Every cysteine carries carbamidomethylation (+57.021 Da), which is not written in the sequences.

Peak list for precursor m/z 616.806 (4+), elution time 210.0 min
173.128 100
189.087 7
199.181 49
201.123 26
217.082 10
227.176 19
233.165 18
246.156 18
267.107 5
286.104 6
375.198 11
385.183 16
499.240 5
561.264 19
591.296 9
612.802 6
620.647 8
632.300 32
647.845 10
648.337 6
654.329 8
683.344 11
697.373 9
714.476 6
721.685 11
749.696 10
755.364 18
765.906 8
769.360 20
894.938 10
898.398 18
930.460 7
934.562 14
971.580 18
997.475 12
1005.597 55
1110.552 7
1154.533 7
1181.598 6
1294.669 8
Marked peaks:
  173.13 a2
  189.09 ST internal
  201.12 b2
  217.08 TD internal
  246.16 y2
  267.11 EH internal
  375.20 y3
  385.18 y7(2+)
  499.24 y9(2+)
  561.26 y5
  591.30 y11(2+)
  620.65 y17(3+)
  632.30 y6
  647.85 y12(2+)
  654.33 y18(3+)
  683.34 y19(3+)
  697.37 y13(2+)
  721.69 y20(3+)
  755.36 y21(3+)
  765.91 y14(2+)
  769.36 y7
  894.94 y16(2+)
  898.40 y8
  930.46 y17(2+)
  997.48 y9
  1110.55 y10
  1181.60 y11
  1294.67 y12
Leading candidate: SLTDSTAEEHVLALVEHAADEAR
Chance of being right: 0.99
Lower-ranked matches: n/a
PTMs: none; Explained intensity: 67%; Cleavages seen: 18 of 22; Protein: Bromodomain-containing protein 9 (BRD9, Q9H8M2); Position in protein: 289-311; Precursor neutral mass: 2463.195 Da

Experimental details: organism=Homo sapiens. Sample details: material: peripheral blood mononuclear cell nuclear extract; treatment: none (nuclear proteome); extract: nuclear extract, FASP digest; method: label-free, SAX fractionation; fraction: SAX pH 3. The data were collected using HCD fragmentation.